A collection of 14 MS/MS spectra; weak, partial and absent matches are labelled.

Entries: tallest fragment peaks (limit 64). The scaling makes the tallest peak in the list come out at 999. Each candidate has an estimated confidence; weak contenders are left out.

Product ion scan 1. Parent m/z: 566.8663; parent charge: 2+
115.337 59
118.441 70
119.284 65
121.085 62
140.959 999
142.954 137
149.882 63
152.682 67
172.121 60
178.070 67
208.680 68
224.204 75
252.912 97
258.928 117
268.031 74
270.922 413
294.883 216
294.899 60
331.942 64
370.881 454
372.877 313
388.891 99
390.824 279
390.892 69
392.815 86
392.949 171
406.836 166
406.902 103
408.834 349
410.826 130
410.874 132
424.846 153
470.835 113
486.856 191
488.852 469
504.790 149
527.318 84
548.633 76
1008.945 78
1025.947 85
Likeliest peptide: unassigned

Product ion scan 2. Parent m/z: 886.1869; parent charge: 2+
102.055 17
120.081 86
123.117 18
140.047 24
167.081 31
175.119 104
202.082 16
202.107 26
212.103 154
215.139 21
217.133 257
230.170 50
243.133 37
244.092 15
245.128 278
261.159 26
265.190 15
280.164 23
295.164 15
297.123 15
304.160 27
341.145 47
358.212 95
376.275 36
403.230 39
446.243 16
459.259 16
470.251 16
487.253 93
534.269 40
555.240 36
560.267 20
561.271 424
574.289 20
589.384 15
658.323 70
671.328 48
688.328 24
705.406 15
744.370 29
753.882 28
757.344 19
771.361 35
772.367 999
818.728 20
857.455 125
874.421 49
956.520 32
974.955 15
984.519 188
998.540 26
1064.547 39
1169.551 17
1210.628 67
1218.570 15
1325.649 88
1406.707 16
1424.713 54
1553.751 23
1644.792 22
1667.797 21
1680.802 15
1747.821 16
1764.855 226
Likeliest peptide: no peptide assigned

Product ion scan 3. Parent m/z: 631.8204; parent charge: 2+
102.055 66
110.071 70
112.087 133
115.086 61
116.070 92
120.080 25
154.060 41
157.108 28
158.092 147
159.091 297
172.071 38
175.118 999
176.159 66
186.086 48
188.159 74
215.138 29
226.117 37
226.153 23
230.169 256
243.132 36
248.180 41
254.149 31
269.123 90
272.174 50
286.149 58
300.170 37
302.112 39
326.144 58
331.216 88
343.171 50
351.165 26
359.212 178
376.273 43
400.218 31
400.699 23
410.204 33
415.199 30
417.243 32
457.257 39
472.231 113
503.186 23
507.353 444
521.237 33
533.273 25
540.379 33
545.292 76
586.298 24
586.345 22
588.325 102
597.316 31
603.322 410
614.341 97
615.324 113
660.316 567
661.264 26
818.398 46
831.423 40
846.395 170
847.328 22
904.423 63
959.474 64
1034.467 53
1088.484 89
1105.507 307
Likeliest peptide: [TMT6plex]-EWDWLER
How sure: 90%
Explained intensity: 61%
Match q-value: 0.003
From protein: Death domain-containing protein (NEMVEDRAFT_v1g239513, A7RN40)
Organism: Nematostella vectensis
Matched peaks:
102.055 66 imm E
110.071 70 unknown
112.087 133 imm R-NH3
115.086 61 unknown
116.070 92 unknown
120.080 25 unknown
154.060 41 unknown
157.108 28 y1-H2O
158.092 147 y1-NH3
159.091 297 imm W
172.071 38 unknown
175.118 999 y1
176.159 66 unknown
186.086 48 unknown
188.159 74 unknown
215.138 29 int LE-CO
226.117 37 unknown
226.153 23 unknown
230.169 256 whole tag
243.132 36 int LE
248.180 41 unknown
254.149 31 unknown
269.123 90 unknown
272.174 50 int WL-CO
286.149 58 y2-H2O
300.170 37 int WL
302.112 39 int WD
326.144 58 unknown
331.216 88 a1
343.171 50 unknown
351.165 26 y5-NH3 2+
359.212 178 b1
376.273 43 unknown
400.218 31 y3-NH3
400.699 23 unknown
410.204 33 unknown
415.199 30 int DWL
417.243 32 y3
457.257 39 unknown
472.231 113 unknown
503.186 23 unknown
507.353 444 unknown
521.237 33 unknown
533.273 25 unknown
540.379 33 unknown
545.292 76 b2
586.298 24 y4-NH3
586.345 22 unknown
588.325 102 unknown
597.316 31 unknown
603.322 410 y4
614.341 97 unknown
615.324 113 unknown
660.316 567 b3
661.264 26 unknown
818.398 46 a4
831.423 40 unknown
846.395 170 b4
847.328 22 unknown
904.423 63 y6
959.474 64 b5
1034.467 53 unknown
1088.484 89 unknown
1105.507 307 unknown

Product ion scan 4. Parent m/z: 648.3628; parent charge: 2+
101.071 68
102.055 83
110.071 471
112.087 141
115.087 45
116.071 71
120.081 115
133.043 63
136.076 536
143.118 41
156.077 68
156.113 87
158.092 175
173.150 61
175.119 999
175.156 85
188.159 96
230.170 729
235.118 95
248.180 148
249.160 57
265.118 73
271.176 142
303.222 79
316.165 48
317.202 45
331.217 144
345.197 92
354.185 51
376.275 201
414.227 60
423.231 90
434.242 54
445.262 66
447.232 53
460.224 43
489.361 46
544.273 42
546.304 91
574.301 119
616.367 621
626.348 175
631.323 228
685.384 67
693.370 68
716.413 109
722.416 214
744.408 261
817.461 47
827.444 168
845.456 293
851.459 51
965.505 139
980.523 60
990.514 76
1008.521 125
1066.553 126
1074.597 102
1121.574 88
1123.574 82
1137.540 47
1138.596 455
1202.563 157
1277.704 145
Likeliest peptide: unassigned

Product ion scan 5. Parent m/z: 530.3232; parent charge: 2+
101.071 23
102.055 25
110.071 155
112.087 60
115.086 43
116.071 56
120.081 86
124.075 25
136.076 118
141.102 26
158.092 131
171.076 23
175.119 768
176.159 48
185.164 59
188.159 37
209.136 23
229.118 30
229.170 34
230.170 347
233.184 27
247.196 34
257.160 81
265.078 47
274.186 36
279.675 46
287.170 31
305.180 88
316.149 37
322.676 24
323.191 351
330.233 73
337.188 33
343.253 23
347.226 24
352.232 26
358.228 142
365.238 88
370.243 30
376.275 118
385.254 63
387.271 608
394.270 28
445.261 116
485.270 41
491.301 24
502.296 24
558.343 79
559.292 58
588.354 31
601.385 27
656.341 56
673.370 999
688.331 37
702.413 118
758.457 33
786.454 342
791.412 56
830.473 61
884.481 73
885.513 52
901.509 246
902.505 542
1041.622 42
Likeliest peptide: [TMT6plex]-QSIDLVR
How sure: 95%
Explained intensity: 58%
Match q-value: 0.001
From protein: Tektin (NEMVEDRAFT_v1g116976, A7SG13)
Organism: Nematostella vectensis
Matched peaks:
101.071 23 imm Q
102.055 25 unknown
110.071 155 unknown
112.087 60 imm R-NH3
115.086 43 unknown
116.071 56 unknown
120.081 86 unknown
124.075 25 unknown
136.076 118 unknown
141.102 26 unknown
158.092 131 y1-NH3
171.076 23 unknown
175.119 768 y1
176.159 48 unknown
185.164 59 unknown
188.159 37 unknown
209.136 23 unknown
229.118 30 int ID
229.170 34 unknown
230.170 347 whole tag
233.184 27 unknown
247.196 34 unknown
257.160 81 y2-NH3
265.078 47 unknown
274.186 36 y2
279.675 46 unknown
287.170 31 unknown
305.180 88 unknown
316.149 37 int SID
322.676 24 unknown
323.191 351 unknown
330.233 73 a1
337.188 33 unknown
343.253 23 unknown
347.226 24 unknown
352.232 26 unknown
358.228 142 b1
365.238 88 unknown
370.243 30 y3-NH3
376.275 118 unknown
385.254 63 unknown
387.271 608 y3
394.270 28 unknown
445.261 116 b2
485.270 41 y4-NH3
491.301 24 unknown
502.296 24 y4
558.343 79 b3
559.292 58 unknown
588.354 31 unknown
601.385 27 unknown
656.341 56 b4-NH3
673.370 999 b4
688.331 37 unknown
702.413 118 y6
758.457 33 a5
786.454 342 b5
791.412 56 unknown
830.473 61 unknown
884.481 73 unknown
885.513 52 unknown
901.509 246 unknown
902.505 542 unknown
1041.622 42 unknown

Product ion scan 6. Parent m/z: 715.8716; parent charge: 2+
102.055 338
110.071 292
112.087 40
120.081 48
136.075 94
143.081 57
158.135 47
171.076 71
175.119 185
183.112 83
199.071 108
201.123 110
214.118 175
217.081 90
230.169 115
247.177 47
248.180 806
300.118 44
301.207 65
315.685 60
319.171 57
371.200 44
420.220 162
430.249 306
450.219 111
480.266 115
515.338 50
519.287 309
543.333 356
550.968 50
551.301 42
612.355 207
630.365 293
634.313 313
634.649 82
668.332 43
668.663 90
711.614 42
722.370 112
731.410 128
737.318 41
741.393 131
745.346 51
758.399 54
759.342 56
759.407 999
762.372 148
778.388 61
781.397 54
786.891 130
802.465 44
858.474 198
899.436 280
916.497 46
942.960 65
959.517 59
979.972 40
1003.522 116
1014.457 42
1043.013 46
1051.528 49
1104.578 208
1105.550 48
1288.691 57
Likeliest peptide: no peptide assigned

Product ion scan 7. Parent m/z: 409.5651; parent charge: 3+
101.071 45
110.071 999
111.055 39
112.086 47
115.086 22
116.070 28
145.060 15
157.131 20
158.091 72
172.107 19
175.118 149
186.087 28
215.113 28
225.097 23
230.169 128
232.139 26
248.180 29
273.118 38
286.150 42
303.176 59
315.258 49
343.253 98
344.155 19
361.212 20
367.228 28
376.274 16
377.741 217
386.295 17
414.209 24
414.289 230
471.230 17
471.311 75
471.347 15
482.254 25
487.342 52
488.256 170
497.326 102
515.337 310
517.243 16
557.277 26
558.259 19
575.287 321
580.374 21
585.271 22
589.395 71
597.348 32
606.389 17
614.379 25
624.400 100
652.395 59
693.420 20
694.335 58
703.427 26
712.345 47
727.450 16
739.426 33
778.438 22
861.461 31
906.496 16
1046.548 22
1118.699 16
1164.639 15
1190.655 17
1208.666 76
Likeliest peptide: [TMT6plex]-IATHSGQAGR
How sure: 99%
Explained intensity: 78%
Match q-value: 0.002
From protein: Metalloendopeptidase (NEMVEDRAFT_v1g97871, A7RYJ3)
Organism: Nematostella vectensis
Matched peaks:
101.071 45 imm Q
110.071 999 imm H
111.055 39 unknown
112.086 47 imm R-NH3
115.086 22 unknown
116.070 28 unknown
145.060 15 int SG
157.131 20 unknown
158.091 72 y1-NH3
172.107 19 unknown
175.118 149 y1
186.087 28 int GQ
215.113 28 y2-NH3
225.097 23 int HS
230.169 128 whole tag
232.139 26 y2
248.180 29 unknown
273.118 38 int SGQ
286.150 42 y3-NH3
303.176 59 y3
315.258 49 a1
343.253 98 b1
344.155 19 int SGQA
361.212 20 b5-H2O 2+
367.228 28 unknown
376.274 16 unknown
377.741 217 unknown
386.295 17 a2
414.209 24 y4-NH3
414.289 230 b2
471.230 17 y5-NH3
471.311 75 unknown
471.347 15 unknown
482.254 25 unknown
487.342 52 a3
488.256 170 y5
497.326 102 b3-H2O
515.337 310 b3
517.243 16 unknown
557.277 26 y6-H2O
558.259 19 y6-NH3
575.287 321 y6
580.374 21 unknown
585.271 22 unknown
589.395 71 unknown
597.348 32 unknown
606.389 17 unknown
614.379 25 unknown
624.400 100 a4
652.395 59 b4
693.420 20 unknown
694.335 58 y7-H2O
703.427 26 unknown
712.345 47 y7
727.450 16 unknown
739.426 33 b5
778.438 22 b6-H2O
861.461 31 unknown
906.496 16 b7-H2O
1046.548 22 unknown
1118.699 16 unknown
1164.639 15 unknown
1190.655 17 unknown
1208.666 76 unknown

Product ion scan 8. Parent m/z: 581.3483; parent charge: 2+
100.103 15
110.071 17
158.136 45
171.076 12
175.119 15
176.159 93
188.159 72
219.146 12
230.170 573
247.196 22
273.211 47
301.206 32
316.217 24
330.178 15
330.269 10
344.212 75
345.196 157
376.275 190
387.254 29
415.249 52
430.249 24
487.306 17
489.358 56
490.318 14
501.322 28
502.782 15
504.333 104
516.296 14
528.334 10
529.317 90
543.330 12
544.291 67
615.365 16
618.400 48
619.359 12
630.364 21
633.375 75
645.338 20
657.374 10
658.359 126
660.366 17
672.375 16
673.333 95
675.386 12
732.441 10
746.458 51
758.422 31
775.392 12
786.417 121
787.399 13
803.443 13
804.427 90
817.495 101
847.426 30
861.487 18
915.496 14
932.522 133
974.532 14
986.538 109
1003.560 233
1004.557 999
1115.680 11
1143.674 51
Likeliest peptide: [TMT6plex]-AEVEGAK[TMT6plex]
How sure: 60%
Matched peaks:
100.103 15 unknown
110.071 17 unknown
158.136 45 unknown
171.076 12 unknown
175.119 15 unknown
176.159 93 unknown
188.159 72 unknown
219.146 12 unknown
230.170 573 whole tag
247.196 22 unknown
273.211 47 a1
301.206 32 b1
316.217 24 unknown
330.178 15 unknown
330.269 10 unknown
344.212 75 unknown
345.196 157 unknown
376.275 190 y1
387.254 29 unknown
415.249 52 unknown
430.249 24 b2
487.306 17 y3-NH3
489.358 56 unknown
490.318 14 unknown
501.322 28 a3
502.782 15 unknown
504.333 104 y3
516.296 14 unknown
528.334 10 unknown
529.317 90 b3
543.330 12 unknown
544.291 67 unknown
615.365 16 y4-H2O
618.400 48 unknown
619.359 12 unknown
630.364 21 a4
633.375 75 y4
645.338 20 unknown
657.374 10 unknown
658.359 126 b4
660.366 17 unknown
672.375 16 unknown
673.333 95 unknown
675.386 12 unknown
732.441 10 y5
746.458 51 unknown
758.422 31 a6
775.392 12 unknown
786.417 121 b6
787.399 13 unknown
803.443 13 unknown
804.427 90 unknown
817.495 101 unknown
847.426 30 unknown
861.487 18 y6
915.496 14 unknown
932.522 133 unknown
974.532 14 unknown
986.538 109 unknown
1003.560 233 unknown
1004.557 999 unknown
1115.680 11 unknown
1143.674 51 unknown

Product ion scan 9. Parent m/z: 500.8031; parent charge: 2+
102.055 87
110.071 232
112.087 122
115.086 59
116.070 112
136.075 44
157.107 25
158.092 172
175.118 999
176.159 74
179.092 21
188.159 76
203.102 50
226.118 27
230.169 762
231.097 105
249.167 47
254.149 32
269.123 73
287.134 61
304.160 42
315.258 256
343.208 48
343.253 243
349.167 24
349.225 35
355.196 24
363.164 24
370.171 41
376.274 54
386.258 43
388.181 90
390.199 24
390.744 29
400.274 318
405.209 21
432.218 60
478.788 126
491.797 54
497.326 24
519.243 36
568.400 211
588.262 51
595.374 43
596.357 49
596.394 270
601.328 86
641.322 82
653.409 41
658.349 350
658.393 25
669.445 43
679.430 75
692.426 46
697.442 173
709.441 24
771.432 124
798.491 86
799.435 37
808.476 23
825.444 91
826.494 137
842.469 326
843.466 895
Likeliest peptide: [TMT6plex]-IGPVTER
How sure: 90%
Explained intensity: 59%
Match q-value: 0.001
From protein: RRM domain-containing protein (NEMVEDRAFT_v1g216000, A7SQW0)
Organism: Nematostella vectensis
Matched peaks:
102.055 87 imm E
110.071 232 unknown
112.087 122 imm R-NH3
115.086 59 unknown
116.070 112 unknown
136.075 44 unknown
157.107 25 y1-H2O
158.092 172 y1-NH3
175.118 999 y1
176.159 74 unknown
179.092 21 unknown
188.159 76 unknown
203.102 50 int TE-CO
226.118 27 unknown
230.169 762 whole tag
231.097 105 int TE
249.167 47 unknown
254.149 32 int GPV
269.123 73 unknown
287.134 61 y2-NH3
304.160 42 y2
315.258 256 a1
343.208 48 unknown
343.253 243 b1
349.167 24 unknown
349.225 35 unknown
355.196 24 int GPVT
363.164 24 unknown
370.171 41 unknown
376.274 54 unknown
386.258 43 unknown
388.181 90 y3-NH3
390.199 24 unknown
390.744 29 unknown
400.274 318 b2
405.209 21 y3
432.218 60 unknown
478.788 126 unknown
491.797 54 precursor-H2O 2+
497.326 24 b3
519.243 36 unknown
568.400 211 a4
588.262 51 unknown
595.374 43 unknown
596.357 49 unknown
596.394 270 b4
601.328 86 y5
641.322 82 y6-NH3
653.409 41 unknown
658.349 350 y6
658.393 25 unknown
669.445 43 a5
679.430 75 b5-H2O
692.426 46 unknown
697.442 173 b5
709.441 24 unknown
771.432 124 unknown
798.491 86 unknown
799.435 37 unknown
808.476 23 b6-H2O
825.444 91 unknown
826.494 137 unknown
842.469 326 unknown
843.466 895 unknown

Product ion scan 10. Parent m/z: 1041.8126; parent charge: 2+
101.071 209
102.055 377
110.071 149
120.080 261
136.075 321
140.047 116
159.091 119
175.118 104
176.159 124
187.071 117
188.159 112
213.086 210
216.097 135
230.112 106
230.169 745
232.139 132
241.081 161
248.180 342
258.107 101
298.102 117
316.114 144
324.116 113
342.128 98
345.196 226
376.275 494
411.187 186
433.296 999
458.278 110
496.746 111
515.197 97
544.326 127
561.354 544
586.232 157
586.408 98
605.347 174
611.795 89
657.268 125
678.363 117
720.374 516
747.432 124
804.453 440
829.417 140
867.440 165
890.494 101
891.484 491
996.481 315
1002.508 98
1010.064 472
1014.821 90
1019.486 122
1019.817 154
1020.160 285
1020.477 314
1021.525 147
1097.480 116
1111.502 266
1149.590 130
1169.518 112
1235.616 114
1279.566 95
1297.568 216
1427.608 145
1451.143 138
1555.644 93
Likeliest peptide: unknown

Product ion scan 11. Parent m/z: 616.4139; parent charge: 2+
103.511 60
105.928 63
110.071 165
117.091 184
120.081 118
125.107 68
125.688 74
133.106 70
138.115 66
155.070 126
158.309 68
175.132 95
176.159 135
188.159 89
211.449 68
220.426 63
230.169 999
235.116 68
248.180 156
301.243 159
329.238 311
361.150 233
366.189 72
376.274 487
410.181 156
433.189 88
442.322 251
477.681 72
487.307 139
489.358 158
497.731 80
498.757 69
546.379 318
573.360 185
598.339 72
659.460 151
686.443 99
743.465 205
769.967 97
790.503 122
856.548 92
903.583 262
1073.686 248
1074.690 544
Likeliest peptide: [TMT6plex]-VLMLGIK[TMT6plex]
How sure: 90%
Explained intensity: 51%
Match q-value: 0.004
From protein: Collagen alpha-3(VI) chain (NEMVEDRAFT_v1g213152, A7SJB7)
Organism: Nematostella vectensis
Matched peaks:
103.511 60 unknown
105.928 63 unknown
110.071 165 unknown
117.091 184 unknown
120.081 118 unknown
125.107 68 unknown
125.688 74 unknown
133.106 70 unknown
138.115 66 unknown
155.070 126 unknown
158.309 68 unknown
175.132 95 unknown
176.159 135 unknown
188.159 89 unknown
211.449 68 unknown
220.426 63 unknown
230.169 999 whole tag
235.116 68 unknown
248.180 156 unknown
301.243 159 a1
329.238 311 b1
361.150 233 unknown
366.189 72 unknown
376.274 487 y1
410.181 156 unknown
433.189 88 unknown
442.322 251 b2
477.681 72 unknown
487.307 139 unknown
489.358 158 y2
497.731 80 unknown
498.757 69 unknown
546.379 318 y3
573.360 185 b3
598.339 72 unknown
659.460 151 y4
686.443 99 b4
743.465 205 b5
769.967 97 unknown
790.503 122 y5
856.548 92 b6
903.583 262 y6
1073.686 248 unknown
1074.690 544 unknown

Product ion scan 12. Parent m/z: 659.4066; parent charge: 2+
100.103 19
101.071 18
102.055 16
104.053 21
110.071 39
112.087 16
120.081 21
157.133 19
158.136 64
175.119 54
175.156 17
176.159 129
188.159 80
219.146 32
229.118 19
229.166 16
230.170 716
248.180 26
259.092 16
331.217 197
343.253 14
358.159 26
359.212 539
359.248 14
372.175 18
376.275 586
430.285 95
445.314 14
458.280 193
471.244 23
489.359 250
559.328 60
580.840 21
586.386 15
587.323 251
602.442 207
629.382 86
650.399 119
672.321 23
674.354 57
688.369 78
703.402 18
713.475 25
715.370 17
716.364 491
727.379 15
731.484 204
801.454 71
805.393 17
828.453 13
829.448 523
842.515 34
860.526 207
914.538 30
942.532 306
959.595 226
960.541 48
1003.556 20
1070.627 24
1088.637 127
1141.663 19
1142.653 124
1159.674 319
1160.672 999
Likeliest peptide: [TMT6plex]-EVEELIK[TMT6plex]
How sure: 95%
Explained intensity: 68%
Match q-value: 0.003
From protein: Proteasome subunit alpha type-4 (NEMVEDRAFT_v1g148426, A7T700)
Organism: Nematostella vectensis
Matched peaks:
100.103 19 unknown
101.071 18 unknown
102.055 16 imm E
104.053 21 unknown
110.071 39 unknown
112.087 16 unknown
120.081 21 unknown
157.133 19 unknown
158.136 64 unknown
175.119 54 unknown
175.156 17 unknown
176.159 129 unknown
188.159 80 unknown
219.146 32 unknown
229.118 19 int VE
229.166 16 unknown
230.170 716 whole tag
248.180 26 unknown
259.092 16 int EE
331.217 197 a1
343.253 14 unknown
358.159 26 int VEE
359.212 539 b1
359.248 14 y1-NH3
372.175 18 int EEL
376.275 586 y1
430.285 95 a2
445.314 14 unknown
458.280 193 b2
471.244 23 int VEEL
489.359 250 y2
559.328 60 a3
580.840 21 unknown
586.386 15 unknown
587.323 251 b3
602.442 207 y3
629.382 86 unknown
650.399 119 precursor-H2O 2+
672.321 23 unknown
674.354 57 unknown
688.369 78 a4
703.402 18 unknown
713.475 25 y4-H2O
715.370 17 unknown
716.364 491 b4
727.379 15 unknown
731.484 204 y4
801.454 71 a5
805.393 17 unknown
828.453 13 unknown
829.448 523 b5
842.515 34 y5-H2O
860.526 207 y5
914.538 30 a6
942.532 306 b6
959.595 226 y6
960.541 48 unknown
1003.556 20 unknown
1070.627 24 unknown
1088.637 127 unknown
1141.663 19 unknown
1142.653 124 unknown
1159.674 319 unknown
1160.672 999 unknown

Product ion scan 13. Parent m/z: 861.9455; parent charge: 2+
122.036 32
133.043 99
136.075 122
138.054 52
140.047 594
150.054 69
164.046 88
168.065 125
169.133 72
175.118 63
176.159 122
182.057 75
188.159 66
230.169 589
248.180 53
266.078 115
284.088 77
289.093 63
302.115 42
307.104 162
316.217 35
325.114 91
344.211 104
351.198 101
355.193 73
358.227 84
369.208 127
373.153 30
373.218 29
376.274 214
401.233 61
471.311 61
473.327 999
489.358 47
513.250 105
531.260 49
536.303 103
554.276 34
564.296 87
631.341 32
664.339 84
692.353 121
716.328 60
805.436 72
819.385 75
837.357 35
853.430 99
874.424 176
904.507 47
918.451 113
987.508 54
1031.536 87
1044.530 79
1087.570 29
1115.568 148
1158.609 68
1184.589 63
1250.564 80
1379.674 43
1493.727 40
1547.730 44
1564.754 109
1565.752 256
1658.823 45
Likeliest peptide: unassigned

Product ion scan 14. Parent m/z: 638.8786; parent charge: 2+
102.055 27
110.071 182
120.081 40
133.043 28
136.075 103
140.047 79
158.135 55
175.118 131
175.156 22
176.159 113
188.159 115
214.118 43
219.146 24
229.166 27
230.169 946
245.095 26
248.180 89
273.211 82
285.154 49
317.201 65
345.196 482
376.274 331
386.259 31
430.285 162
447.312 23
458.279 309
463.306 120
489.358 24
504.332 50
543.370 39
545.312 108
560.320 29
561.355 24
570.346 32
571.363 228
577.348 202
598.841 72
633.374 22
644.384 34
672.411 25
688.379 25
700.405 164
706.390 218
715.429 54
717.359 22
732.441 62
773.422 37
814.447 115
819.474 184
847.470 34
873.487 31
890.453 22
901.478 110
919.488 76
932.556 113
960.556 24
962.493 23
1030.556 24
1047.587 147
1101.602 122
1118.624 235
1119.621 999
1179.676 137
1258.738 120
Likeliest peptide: [TMT6plex]-DIIENSK[TMT6plex]
How sure: 90%
Explained intensity: 51%
Matched peaks:
102.055 27 imm E
110.071 182 unknown
120.081 40 unknown
133.043 28 unknown
136.075 103 unknown
140.047 79 unknown
158.135 55 unknown
175.118 131 unknown
175.156 22 unknown
176.159 113 unknown
188.159 115 unknown
214.118 43 unknown
219.146 24 unknown
229.166 27 unknown
230.169 946 whole tag
245.095 26 unknown
248.180 89 unknown
273.211 82 unknown
285.154 49 unknown
317.201 65 a1
345.196 482 b1
376.274 331 y1
386.259 31 unknown
430.285 162 a2
447.312 23 unknown
458.279 309 b2
463.306 120 y2
489.358 24 unknown
504.332 50 unknown
543.370 39 a3
545.312 108 unknown
560.320 29 y3-NH3
561.355 24 unknown
570.346 32 unknown
571.363 228 b3
577.348 202 y3
598.841 72 unknown
633.374 22 unknown
644.384 34 unknown
672.411 25 a4
688.379 25 y4-H2O
700.405 164 b4
706.390 218 y4
715.429 54 unknown
717.359 22 unknown
732.441 62 unknown
773.422 37 unknown
814.447 115 b5
819.474 184 y5
847.470 34 unknown
873.487 31 a6
890.453 22 unknown
901.478 110 b6
919.488 76 unknown
932.556 113 y6
960.556 24 unknown
962.493 23 unknown
1030.556 24 unknown
1047.587 147 unknown
1101.602 122 unknown
1118.624 235 unknown
1119.621 999 unknown
1179.676 137 unknown
1258.738 120 unknown

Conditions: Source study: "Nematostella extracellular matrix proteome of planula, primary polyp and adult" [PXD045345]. The sample was taken from Nematostella vectensis. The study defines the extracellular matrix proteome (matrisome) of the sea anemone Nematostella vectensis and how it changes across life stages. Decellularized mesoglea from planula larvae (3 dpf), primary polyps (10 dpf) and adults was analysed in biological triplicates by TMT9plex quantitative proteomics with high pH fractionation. The protease used was trypsin. These spectra were measured on Q Exactive.